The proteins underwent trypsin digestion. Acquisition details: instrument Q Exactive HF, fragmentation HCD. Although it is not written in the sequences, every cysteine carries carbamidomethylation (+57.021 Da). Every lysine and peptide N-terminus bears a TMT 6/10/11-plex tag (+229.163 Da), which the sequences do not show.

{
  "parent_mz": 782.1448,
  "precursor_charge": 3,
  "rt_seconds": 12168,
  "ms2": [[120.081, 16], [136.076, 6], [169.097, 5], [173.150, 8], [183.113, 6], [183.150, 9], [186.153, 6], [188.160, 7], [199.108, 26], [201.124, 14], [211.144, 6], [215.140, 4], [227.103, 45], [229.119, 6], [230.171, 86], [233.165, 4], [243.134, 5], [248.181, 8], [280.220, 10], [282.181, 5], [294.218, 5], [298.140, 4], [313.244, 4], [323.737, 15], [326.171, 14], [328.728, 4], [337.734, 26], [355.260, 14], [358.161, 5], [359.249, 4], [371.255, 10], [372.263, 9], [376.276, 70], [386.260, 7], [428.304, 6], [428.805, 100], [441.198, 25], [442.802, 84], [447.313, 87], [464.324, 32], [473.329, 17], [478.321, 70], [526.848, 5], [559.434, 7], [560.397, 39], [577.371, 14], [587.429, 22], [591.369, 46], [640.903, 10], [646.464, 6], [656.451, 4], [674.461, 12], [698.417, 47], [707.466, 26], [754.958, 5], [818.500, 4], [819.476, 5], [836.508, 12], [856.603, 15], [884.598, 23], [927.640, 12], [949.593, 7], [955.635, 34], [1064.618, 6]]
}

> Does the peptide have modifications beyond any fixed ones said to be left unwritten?
No, none.

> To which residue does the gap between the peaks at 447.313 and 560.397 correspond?
Gap 113.084: leucine or isoleucine (L/I), residue mass 113.084.

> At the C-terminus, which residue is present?
K = lysine.

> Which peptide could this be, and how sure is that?
KSPLAPEVDLEFLAK
Estimated confidence: 0.99

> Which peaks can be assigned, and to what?
447.31 = y2, 230.17 = cleaved tag, 442.80 = b4 2+, 376.28 = y1, 478.32 = b5 2+, 698.42 = b9 2+, 591.37 = b7 2+, 227.10 = internal-PE, 560.40 = y3, 955.64 = b5, 707.47 = y4, 199.11 = internal-PE-CO, 337.73 = b2 2+, 441.20 = internal-PEVD, 884.60 = b4, 587.43 = b1, 120.08 = imm F, 856.60 = a4, 326.17 = internal-PEV, 201.12 = internal-EV-CO, 836.51 = y5, 674.46 = b2, 927.64 = a5, 640.90 = b8 2+, 183.15 = internal-PL-CO, 559.43 = a1, 386.26 = b3 2+, 949.59 = y6, 1064.62 = y7, 211.14 = internal-PL, 229.12 = internal-EV, 646.46 = a2, 819.48 = b11 2+, 294.22 = b1 2+, 282.18 = internal-PLA, 169.10 = internal-AP, 243.13 = internal-LE, 358.16 = internal-DLE, 526.85 = b6 2+, 754.96 = b10 2+, 359.25 = y1-NH3, 215.14 = internal-LE-CO, 328.73 = b2-H2O 2+, 298.14 = internal-APE, 818.50 = y5-H2O, 656.45 = b2-H2O

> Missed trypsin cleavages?
1 missed: after K1.